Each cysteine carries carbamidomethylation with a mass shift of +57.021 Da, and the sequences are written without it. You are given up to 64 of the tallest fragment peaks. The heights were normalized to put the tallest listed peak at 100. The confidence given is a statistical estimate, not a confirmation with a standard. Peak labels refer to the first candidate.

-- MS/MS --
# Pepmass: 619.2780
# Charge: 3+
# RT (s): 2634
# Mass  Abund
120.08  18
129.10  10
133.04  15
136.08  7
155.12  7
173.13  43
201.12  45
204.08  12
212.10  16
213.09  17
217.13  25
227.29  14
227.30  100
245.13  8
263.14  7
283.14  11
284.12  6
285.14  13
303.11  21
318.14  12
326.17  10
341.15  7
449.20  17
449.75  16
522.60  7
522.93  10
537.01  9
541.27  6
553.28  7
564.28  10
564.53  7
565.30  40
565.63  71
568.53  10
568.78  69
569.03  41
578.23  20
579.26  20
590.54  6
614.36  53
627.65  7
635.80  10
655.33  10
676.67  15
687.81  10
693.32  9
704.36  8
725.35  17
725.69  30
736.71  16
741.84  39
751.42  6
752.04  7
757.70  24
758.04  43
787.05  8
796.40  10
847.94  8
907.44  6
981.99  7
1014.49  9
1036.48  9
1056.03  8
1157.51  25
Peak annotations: 120.08 (immonium F) | 133.04 (immonium C(cam)) | 303.11 (b3) | 579.26 (y11++) | 635.80 (y12++) | 693.32 (y13++) | 741.84 (y14++) | 1157.51 (y11)
Assignment: AACAPDLPAFSHGGFSHN 75%
Measured neutral mass: 1854.812 Da

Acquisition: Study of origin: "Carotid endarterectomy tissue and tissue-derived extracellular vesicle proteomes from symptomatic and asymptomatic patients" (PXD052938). The sample was sourced from Homo sapiens. For digestion, trypsin was used. MS instrument: Orbitrap Exploris 480 | fragmentation: HCD.